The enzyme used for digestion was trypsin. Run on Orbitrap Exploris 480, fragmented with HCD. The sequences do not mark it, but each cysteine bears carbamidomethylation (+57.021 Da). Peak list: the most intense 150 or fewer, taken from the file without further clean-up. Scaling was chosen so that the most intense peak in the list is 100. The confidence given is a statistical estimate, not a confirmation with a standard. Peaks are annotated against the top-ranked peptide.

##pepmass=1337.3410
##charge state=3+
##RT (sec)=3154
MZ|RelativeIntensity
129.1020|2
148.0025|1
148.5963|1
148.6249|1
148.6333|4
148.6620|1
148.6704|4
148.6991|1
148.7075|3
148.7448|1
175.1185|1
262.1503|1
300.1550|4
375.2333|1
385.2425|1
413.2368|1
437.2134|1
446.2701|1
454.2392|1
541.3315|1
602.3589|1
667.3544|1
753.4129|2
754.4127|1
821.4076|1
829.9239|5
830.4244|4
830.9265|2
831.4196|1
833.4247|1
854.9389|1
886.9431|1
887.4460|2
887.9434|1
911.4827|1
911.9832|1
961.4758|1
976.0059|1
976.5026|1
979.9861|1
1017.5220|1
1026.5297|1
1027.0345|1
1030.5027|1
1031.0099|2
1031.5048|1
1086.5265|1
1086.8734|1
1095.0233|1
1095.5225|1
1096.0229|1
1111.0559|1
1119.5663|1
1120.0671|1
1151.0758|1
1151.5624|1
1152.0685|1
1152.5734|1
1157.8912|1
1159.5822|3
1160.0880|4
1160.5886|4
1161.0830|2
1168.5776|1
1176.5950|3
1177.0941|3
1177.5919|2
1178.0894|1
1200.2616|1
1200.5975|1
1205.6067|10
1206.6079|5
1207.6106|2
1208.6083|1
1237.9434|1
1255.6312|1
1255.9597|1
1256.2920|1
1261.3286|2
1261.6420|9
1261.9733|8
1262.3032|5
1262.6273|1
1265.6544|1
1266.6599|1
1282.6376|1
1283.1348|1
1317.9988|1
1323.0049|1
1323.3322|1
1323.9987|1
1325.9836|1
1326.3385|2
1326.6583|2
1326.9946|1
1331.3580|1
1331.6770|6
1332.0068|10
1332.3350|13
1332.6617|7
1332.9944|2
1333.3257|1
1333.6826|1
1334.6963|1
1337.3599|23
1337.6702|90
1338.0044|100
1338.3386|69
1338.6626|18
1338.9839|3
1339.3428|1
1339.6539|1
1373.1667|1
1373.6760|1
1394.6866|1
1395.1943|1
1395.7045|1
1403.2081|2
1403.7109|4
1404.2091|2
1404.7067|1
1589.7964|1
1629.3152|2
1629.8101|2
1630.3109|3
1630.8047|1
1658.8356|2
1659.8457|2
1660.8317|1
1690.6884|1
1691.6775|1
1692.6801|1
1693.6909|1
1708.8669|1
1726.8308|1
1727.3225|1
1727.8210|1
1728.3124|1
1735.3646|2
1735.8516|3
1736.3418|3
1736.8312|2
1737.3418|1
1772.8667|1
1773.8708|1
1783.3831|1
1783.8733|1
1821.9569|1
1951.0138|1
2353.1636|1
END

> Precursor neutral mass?
(m/z − 1.00728) × 3 = 4009.001 Da.

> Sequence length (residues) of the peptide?
It contains 36 residues.

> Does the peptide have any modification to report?
Yes. Modification list: deamidation on N2.

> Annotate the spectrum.
175.1185 y1
262.1503 y2
300.1550 b3
375.2333 y3
385.2425 a4
413.2368 b4
446.2701 y4
454.2392 int(PNNK)
541.3315 b5
602.3589 y6
667.3544 y12^2
753.4129 b7
754.4127 b7+i
821.4076 y15-NH3^2
829.9239 y15^2
830.4244 y15^2+i
830.9265 y15^2+2i
833.4247 y8
854.9389 b16^2
886.9431 y16^2
887.4460 y16^2+i
887.9434 y16^2+2i
911.4827 b17^2
911.9832 b17^2+i
961.4758 y9
976.0059 b18^2
976.5026 b18^2+i
979.9861 y17^2
1017.5220 b19-H2O^2
1026.5297 b19^2
1027.0345 b19^2+i
1030.5027 y18^2
1031.0099 y18^2+i
1031.5048 y18^2+2i
1086.5265 y19-NH3^2
1095.0233 y19^2
1095.5225 y19^2+i
1096.0229 y19^2+2i
1111.0559 b20-NH3^2
1119.5663 b20^2
1120.0671 b20^2+i
1151.5624 y20^2
1152.0685 y20^2+i
1152.5734 y20^2+2i
1176.5950 b21^2
1177.0941 b21^2+i
1177.5919 b21^2+2i
1178.0894 b21^2+3i
1205.6067 y11
1206.6079 y11+i
1207.6106 y11+2i
1208.6083 y11+3i
1331.3580 precursor-H2O^3
1331.6770 precursor-NH3^3
1332.0068 precursor-NH3^3+i
1332.3350 precursor-NH3^3+2i
1332.6617 precursor-NH3^3+3i
1333.6826 y12
1334.6963 y12+i
1373.1667 y25^2
1373.6760 y25^2+i
1394.6866 b25-NH3^2
1395.1943 b25-NH3^2+i
1395.7045 b25-NH3^2+2i
1403.2081 b25^2
1403.7109 b25^2+i
1404.2091 b25^2+2i
1404.7067 b25^2+3i
1629.3152 y29^2
1629.8101 y29^2+i
1630.3109 y29^2+2i
1630.8047 y29^2+3i
1658.8356 y15
1659.8457 y15+i
1708.8669 b16
1726.8308 y31-NH3^2
1727.3225 y31-NH3^2+i
1727.8210 y31-NH3^2+2i
1728.3124 y31-NH3^2+3i
1735.3646 y31^2
1735.8516 y31^2+i
1736.3418 y31^2+2i
1736.8312 y31^2+3i
1772.8667 y16
1773.8708 b32-H2O^2
1821.9569 b17
1951.0138 b18

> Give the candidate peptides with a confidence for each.
LN[Deamidated]ALKPDNRIESEGGLIETWNPNNKPFQCAGVALSR
Confidence: 0.95
Other possibilities: none

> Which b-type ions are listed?
b3, b4, b5, b7, b16, b17, b18, b19, b20, b21 and b25.